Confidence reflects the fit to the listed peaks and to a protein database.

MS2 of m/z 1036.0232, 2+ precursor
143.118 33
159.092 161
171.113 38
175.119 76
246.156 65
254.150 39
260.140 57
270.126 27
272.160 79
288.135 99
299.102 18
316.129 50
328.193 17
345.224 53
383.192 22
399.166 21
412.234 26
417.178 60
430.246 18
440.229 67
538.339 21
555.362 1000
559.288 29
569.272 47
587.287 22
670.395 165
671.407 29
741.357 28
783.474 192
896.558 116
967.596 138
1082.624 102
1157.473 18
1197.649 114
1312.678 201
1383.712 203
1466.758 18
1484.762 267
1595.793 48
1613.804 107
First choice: GLTWETADDDAIIDPIVAR
How sure: high
Modifications: none | Calculated monoisotopic mass: 2070.0269 Da | Mass error: +2.4 ppm | Explained intensity: 97% | Backbone bonds with an ion: 16 of 18 | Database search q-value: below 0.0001 | Species: Frankia alni | Measured neutral mass: 2070.032 Da
Peak assignments: a2 143.118, immonium W 159.092, b2 171.113, y1 175.119, y2 246.156, b3-H2O 254.150, TW-CO internal 260.140, TW-H2O internal 270.126, b3 272.160, TW internal 288.135, WE internal 316.129, y3 345.224, TWE-H2O internal 399.166, TWE internal 417.178, b4-H2O 440.229, y5-NH3 538.339, y5 555.362, a5 559.288, b5-H2O 569.272, b5 587.287, y6 670.395, b7-H2O 741.357, y7 783.474, y8 896.558, y9 967.596, y10 1082.624, b11-H2O 1157.473, y11 1197.649, y12 1312.678, y13 1383.712, y14-H2O 1466.758, y14 1484.762, y15-H2O 1595.793, y15 1613.804

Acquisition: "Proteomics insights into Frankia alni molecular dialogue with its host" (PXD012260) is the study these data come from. Species: Frankia alni ACN14a. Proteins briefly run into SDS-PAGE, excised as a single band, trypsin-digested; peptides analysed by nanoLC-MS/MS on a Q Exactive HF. The sample: strain: ACN14a. Digest: trypsin.